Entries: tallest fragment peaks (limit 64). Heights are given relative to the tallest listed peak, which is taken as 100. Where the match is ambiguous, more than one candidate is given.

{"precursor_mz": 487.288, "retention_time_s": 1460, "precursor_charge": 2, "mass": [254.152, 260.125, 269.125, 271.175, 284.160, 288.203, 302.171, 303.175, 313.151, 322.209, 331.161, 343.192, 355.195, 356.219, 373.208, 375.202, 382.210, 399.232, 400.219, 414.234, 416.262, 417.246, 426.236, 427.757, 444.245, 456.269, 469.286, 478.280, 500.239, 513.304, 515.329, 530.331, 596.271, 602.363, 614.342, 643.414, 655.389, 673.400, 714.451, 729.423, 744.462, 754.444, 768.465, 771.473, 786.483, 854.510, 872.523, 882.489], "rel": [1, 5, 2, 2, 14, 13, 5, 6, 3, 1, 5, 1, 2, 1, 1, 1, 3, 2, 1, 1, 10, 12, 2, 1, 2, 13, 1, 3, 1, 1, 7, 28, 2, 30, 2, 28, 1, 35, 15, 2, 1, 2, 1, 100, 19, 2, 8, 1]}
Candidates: {"TTGALLELR": "near certain, 99%"}
Mods: none | Formula: C42H76N12O14 | Protein's organism: Myxococcus xanthus | Precursor neutral mass: 972.561 Da
Fragment assignments: 771.473 y_7, 530.331 y_4, 643.414 y_5, 714.451 y_6, 288.203 y_2, 417.246 y_3, 872.523 y_8, 260.125 b_3, 331.161 b_4, 478.280 parent-H2O²⁺, 313.151 b_4-H2O, 426.236 b_5-H2O, 271.175 y_2-NH3, 444.245 b_5, 754.444 y_7-NH3, 854.510 y_8-H2O, 399.232 y_3-H2O, 400.219 y_3-NH3, 322.209 y_5²⁺, 513.304 y_4-NH3, 427.757 y_8-H2O²⁺, 356.219 int LLE

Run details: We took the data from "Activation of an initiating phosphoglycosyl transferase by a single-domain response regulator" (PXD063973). Sample from Myxococcus xanthus DK 1622. The protein sample was treated with trypsin for digestion. Tandem mass spectra were obtained on Orbitrap Exploris 480 by means of HCD fragmentation.